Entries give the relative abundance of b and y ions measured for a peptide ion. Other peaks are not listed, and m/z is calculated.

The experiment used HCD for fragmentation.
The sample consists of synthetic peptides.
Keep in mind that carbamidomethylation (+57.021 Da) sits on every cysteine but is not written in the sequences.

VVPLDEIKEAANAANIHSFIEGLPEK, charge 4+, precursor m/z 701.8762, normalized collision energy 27
147.1128 : 3 (y1) / 187.1077 : 1 (y3²⁺) / 199.1441 : 23 (b2) /
296.1969 : 1 (b3) / 373.2082 : 10 (y3) / 409.2809 : 1 (b4) /
509.2718 : 1 (y14³⁺) / 543.3137 : 3 (y5) / 578.8035 : 4 (y10²⁺) /
635.3455 : 2 (y11²⁺) / 640.3483 : 1 (b12²⁺) / 653.3505 : 17 (b6) /
672.3563 : 2 (y6) / 680.3568 : 2 (y19³⁺) / 692.3670 : 2 (y12²⁺) /
718.0514 : 2 (y20³⁺) / 727.8856 : 4 (y13²⁺) / 761.0656 : 1 (y21³⁺) /
763.4041 : 3 (y14²⁺) / 785.4404 : 2 (y7) / 799.4079 : 19 (y22³⁺) /
820.4255 : 5 (y15²⁺) / 824.9489 : 5 (b16²⁺) / 837.1026 : 9 (y23³⁺) /
855.9441 : 4 (y16²⁺) / 869.4536 : 100 (y24³⁺) / 891.4626 : 3 (y17²⁺) /
902.4763 : 1 (y25³⁺) / 932.5088 : 3 (y8) / 955.9839 : 4 (y18²⁺) /
1019.5408 : 5 (y9) / 1020.0314 : 2 (y19²⁺) / 1141.0947 : 1 (y21²⁺) /
1156.5997 : 3 (y10) / 1198.6083 : 1 (y22²⁺)

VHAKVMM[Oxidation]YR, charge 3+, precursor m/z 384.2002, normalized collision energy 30
175.1190 : 49 (y1) / 218.6370 : 10 (b4²⁺) / 237.1346 : 100 (b2) /
308.1717 : 18 (b3) / 308.6327 : 9 (y4²⁺) / 338.1823 : 63 (y2) /
422.2144 : 59 (y6²⁺) / 436.2667 : 16 (b4) / 457.7330 : 50 (y7²⁺) /
485.2177 : 51 (y3) / 526.2625 : 50 (y8²⁺) / 616.2582 : 94 (y4) /
715.3266 : 100 (y5) / 843.4216 : 35 (y6) / 914.4587 : 17 (y7)

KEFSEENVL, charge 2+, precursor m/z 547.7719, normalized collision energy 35
132.1019 : 62 (y1) / 231.1703 : 15 (y2) / 258.1448 : 9 (b2) /
405.2133 : 16 (b3) / 492.2453 : 9 (b4) / 621.2878 : 31 (b5) /
750.3304 : 54 (b6) / 837.3989 : 4 (y7) / 864.3734 : 100 (b7) /
963.4418 : 18 (b8)

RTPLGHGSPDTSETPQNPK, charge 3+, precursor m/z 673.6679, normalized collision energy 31
147.1128 : 7 (y1) / 244.1656 : 43 (y2) / 258.1561 : 8 (b2) /
292.1635 : 2 (y5²⁺) / 331.6903 : 36 (b6²⁺) / 358.2085 : 13 (y3) /
360.2010 : 57 (b7²⁺) / 403.7170 : 100 (b8²⁺) / 452.2434 : 3 (b9²⁺) /
468.2929 : 10 (b4) / 501.2485 : 8 (y9²⁺) / 509.7569 : 40 (b10²⁺) /
525.3143 : 31 (b5) / 560.2807 : 13 (b11²⁺) / 583.3198 : 58 (y5) /
603.7968 : 7 (b12²⁺) / 607.2884 : 38 (y11²⁺) / 650.8044 : 9 (y12²⁺) /
662.3733 : 29 (b6) / 668.3180 : 73 (b13²⁺) / 684.3675 : 31 (y6) /
718.8419 : 22 (b14²⁺) / 806.4268 : 55 (b8) / 813.4101 : 20 (y7) /
831.3975 : 7 (b16²⁺) / 881.4238 : 3 (y17²⁺) / 888.4190 : 11 (b17²⁺) /
900.4421 : 33 (y8) / 1001.4898 : 28 (y9) / 1018.5065 : 4 (b10) /
1116.5167 : 13 (y10) / 1213.5696 : 41 (y11) / 1300.6016 : 4 (y12) /
1357.6230 : 7 (y13)

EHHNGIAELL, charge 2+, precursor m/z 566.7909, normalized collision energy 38
132.1019 : 100 (y1) / 245.1860 : 53 (y2) / 267.1088 : 22 (b2) /
288.1197 : 25 (b5²⁺) / 344.6617 : 25 (b6²⁺) / 380.1803 : 47 (b7²⁺) /
404.1677 : 49 (b3) / 444.7016 : 12 (b8²⁺) / 501.2436 : 56 (b9²⁺) /
518.2106 : 17 (b4) / 575.2321 : 61 (b5) / 688.3162 : 62 (b6) /
759.3533 : 73 (b7) / 888.3959 : 58 (b8) / 1001.4799 : 6 (b9)

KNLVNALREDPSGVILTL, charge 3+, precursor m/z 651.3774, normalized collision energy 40
132.1019 : 100 (y1) / 233.1496 : 87 (y2) / 346.2336 : 3 (y3) /
356.2292 : 11 (b3) / 455.2851 : 10 (b8²⁺) / 455.2976 : 10 (b4) /
577.3198 : 42 (b10²⁺) / 600.3351 : 4 (y11²⁺) / 669.3622 : 7 (b12²⁺) /
697.8730 : 67 (b13²⁺) / 747.4072 : 52 (b14²⁺) / 803.9492 : 7 (b15²⁺) /
1153.6324 : 24 (b10) / 1337.7172 : 6 (b12) / 1394.7386 : 8 (b13)

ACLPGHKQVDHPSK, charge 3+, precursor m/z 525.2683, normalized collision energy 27
147.1128 : 1 (y1) / 232.0750 : 35 (b2) / 234.1448 : 1 (y2) /
292.1454 : 1 (y5²⁺) / 331.1976 : 10 (y3) / 345.1591 : 6 (b3) /
405.7089 : 1 (y7²⁺) / 446.7265 : 1 (b8²⁺) / 468.2565 : 7 (y4) /
469.7563 : 2 (y8²⁺) / 496.2607 : 1 (b9²⁺) / 538.2858 : 4 (y9²⁺) /
553.7742 : 2 (b10²⁺) / 566.7965 : 5 (y10²⁺) / 583.2834 : 1 (y5) /
615.3229 : 100 (y11²⁺) / 622.3036 : 3 (b11²⁺) / 636.2922 : 1 (b6) /
670.8300 : 1 (b12²⁺) / 671.8649 : 61 (y12²⁺) / 682.3519 : 2 (y6) /
714.3461 : 1 (b13²⁺) / 751.8802 : 9 (y13²⁺) / 764.3872 : 1 (b7) /
810.4105 : 3 (y7) / 938.5054 : 2 (y8) / 1075.5643 : 1 (y9) /
1132.5858 : 1 (y10) / 1229.6385 : 1 (y11)

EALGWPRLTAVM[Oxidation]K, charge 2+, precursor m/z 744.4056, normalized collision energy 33
147.1128 : 89 (y1) / 201.0870 : 77 (b2) / 294.1482 : 81 (y2) /
371.1925 : 22 (b4) / 393.2166 : 18 (y3) / 464.2537 : 13 (y4) /
644.3657 : 22 (y11²⁺) / 810.4257 : 11 (b7) / 923.5098 : 11 (b8) /
931.5394 : 67 (y8) / 1024.5575 : 22 (b9) / 1095.5946 : 54 (b10) /
1117.6187 : 11 (y9) / 1174.6401 : 30 (y10) / 1194.6630 : 100 (b11) /
1341.6984 : 22 (b12)

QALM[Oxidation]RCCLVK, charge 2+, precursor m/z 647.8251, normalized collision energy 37
147.1128 : 100 (y1) / 200.1030 : 31 (b2) / 246.1812 : 46 (y2) /
313.1870 : 17 (b3) / 359.2653 : 6 (y3) / 388.6807 : 26 (b6²⁺) /
468.6960 : 15 (b7²⁺) / 519.2960 : 6 (y4) / 616.3235 : 39 (b5) /
679.3266 : 8 (y5) / 835.4277 : 11 (y6) / 936.3848 : 15 (b7) /
1049.4689 : 22 (b8) / 1148.5374 : 7 (b9) / 1166.5842 : 6 (y9)

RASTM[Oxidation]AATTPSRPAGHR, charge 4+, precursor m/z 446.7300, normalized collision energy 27
175.1190 : 7 (y1) / 282.1339 : 13 (b5²⁺) / 317.6525 : 10 (b6²⁺) /
353.1711 : 6 (b7²⁺) / 403.6949 : 5 (b8²⁺) / 416.2252 : 14 (b4) /
439.2412 : 47 (y8²⁺) / 489.7650 : 24 (y9²⁺) / 540.2889 : 100 (y10²⁺) /
563.2606 : 14 (b5) / 575.8074 : 23 (y11²⁺) / 611.3260 : 19 (y12²⁺) /
634.2977 : 26 (b6) / 705.3348 : 5 (b7)

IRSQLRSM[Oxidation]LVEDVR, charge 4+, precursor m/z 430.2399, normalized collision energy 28
175.1190 : 26 (y1) / 270.1924 : 1 (b2) / 274.1874 : 67 (y2) /
281.1716 : 6 (b7³⁺) / 309.1663 : 1 (y5²⁺) / 330.1834 : 13 (b8³⁺) /
377.7378 : 4 (b6²⁺) / 389.2143 : 16 (y3) / 411.8922 : 1 (y10³⁺) /
421.2538 : 24 (b7²⁺) / 485.2831 : 3 (b4) / 494.7715 : 100 (b8²⁺) /
518.2569 : 65 (y4) / 551.3135 : 72 (b9²⁺) / 598.3671 : 2 (b5) /
600.8477 : 7 (b10²⁺) / 617.3253 : 17 (y5) / 617.3347 : 17 (y10²⁺)

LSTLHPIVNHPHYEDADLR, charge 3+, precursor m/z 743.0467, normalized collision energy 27
175.1190 : 4 (y1) / 201.1234 : 2 (b2) / 288.2030 : 74 (y2) /
302.1711 : 4 (b3) / 415.2551 : 3 (b4) / 474.2671 : 5 (y4) /
509.7331 : 2 (y8²⁺) / 552.3140 : 34 (b5) / 556.8142 : 4 (b10²⁺) /
558.2595 : 29 (y9²⁺) / 589.2940 : 2 (y5) / 626.7889 : 2 (y10²⁺) /
673.8701 : 4 (b12²⁺) / 683.8104 : 2 (y11²⁺) / 718.3366 : 4 (y6) /
733.3445 : 5 (y12²⁺) / 755.4017 : 2 (b13²⁺) / 789.8866 : 4 (y13²⁺) /
819.9230 : 1 (b14²⁺) / 838.4130 : 100 (y14²⁺) / 877.4365 : 7 (b15²⁺) /
881.4000 : 8 (y7) / 906.9424 : 22 (y15²⁺) / 963.4845 : 2 (y16²⁺) /
970.4685 : 52 (b17²⁺) / 975.5622 : 3 (b9) / 1014.0083 : 2 (y17²⁺) /
1018.4589 : 3 (y8) / 1027.0105 : 2 (b18²⁺) / 1057.5243 : 2 (y18²⁺) /
1112.6211 : 14 (b10) / 1115.5116 : 11 (y9)